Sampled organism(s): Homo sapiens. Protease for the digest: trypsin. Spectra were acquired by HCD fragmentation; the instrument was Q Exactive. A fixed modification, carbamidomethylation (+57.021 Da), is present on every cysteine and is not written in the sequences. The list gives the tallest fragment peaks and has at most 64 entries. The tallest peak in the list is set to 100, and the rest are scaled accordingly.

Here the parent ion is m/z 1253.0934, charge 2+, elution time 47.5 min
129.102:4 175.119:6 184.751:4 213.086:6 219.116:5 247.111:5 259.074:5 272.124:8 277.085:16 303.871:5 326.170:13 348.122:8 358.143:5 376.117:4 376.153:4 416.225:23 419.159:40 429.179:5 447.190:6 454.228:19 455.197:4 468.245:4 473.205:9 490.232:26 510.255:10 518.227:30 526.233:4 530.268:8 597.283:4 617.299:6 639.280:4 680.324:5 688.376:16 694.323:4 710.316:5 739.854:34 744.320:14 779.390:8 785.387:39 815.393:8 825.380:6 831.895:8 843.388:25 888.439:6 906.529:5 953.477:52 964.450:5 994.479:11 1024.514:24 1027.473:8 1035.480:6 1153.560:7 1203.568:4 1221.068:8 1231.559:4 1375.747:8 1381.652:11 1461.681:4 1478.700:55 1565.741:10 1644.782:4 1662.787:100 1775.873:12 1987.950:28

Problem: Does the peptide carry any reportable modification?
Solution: Yes, the peptide carries oxidation on M4.

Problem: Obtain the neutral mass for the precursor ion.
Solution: It is 2504.172 Da, since (m/z − 1.00728) × 2 gives that value.

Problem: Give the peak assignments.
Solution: 175.119 is y1 +R | 416.225 is y4 +PSG | 530.268 is y5 +N | 617.299 is y6 +S | 785.387 is y8 +PA | 953.477 is y10 +PA | 1024.514 is y11 +A | 1153.560 is y12 +E | 1381.652 is y14 +PM | 1478.700 is y15 +P | 739.854 is y15++ | 1565.741 is y16 +S | 1662.787 is y17 +P | 831.895 is y17++ | 1775.873 is y18 +L | 888.439 is y18++ | 1987.950 is y20 +PD | 994.479 is y20++ | 272.124 is b3 +AAE | 419.159 is b4 +M(+15.99) | 518.227 is b5 +V | 843.388 is b8 +PDL | 1027.473 is b10 +PS | 1461.681 is y15-NH3 | 1644.782 is y17-H2O | 454.228 is b5-CH4SO | 779.390 is b8-CH4SO | 825.380 is b8-H2O | 1203.568 is b12-H2O | 490.232 is a5 | 815.393 is a8 | 213.086 is int. PD | 219.116 is int. M(+15.99)V-CO | 247.111 is int. M(+15.99)V | 259.074 is int. EM(+15.99)-H2O | 277.085 is int. EM(+15.99) | 326.170 is int. PDL | 348.122 is int. AEM(+15.99) | 358.143 is int. PME | 376.153 is int. EM(+15.99)V | 429.179 is int. PMEA | 447.190 is int. AEM(+15.99)V | 455.197 is int. PPME | 473.205 is int. EM(+15.99)VP | 510.255 is int. PDLPS | 526.233 is int. PPMEA | 639.280 is int. PSPPME

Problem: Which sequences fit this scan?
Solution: AAEM(+15.99)VPDLPSPPMEAPAPASNPSGR (99%)

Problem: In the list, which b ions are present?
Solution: b3, b4, b5, b8 and b10.

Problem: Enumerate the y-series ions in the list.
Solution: y1, y4, y5, y6, y8, y10, y11, y12, y14, y15, y16, y17, y18 and y20.

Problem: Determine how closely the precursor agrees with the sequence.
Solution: We calculate m/z 1253.0911, so the error is +1.9 ppm.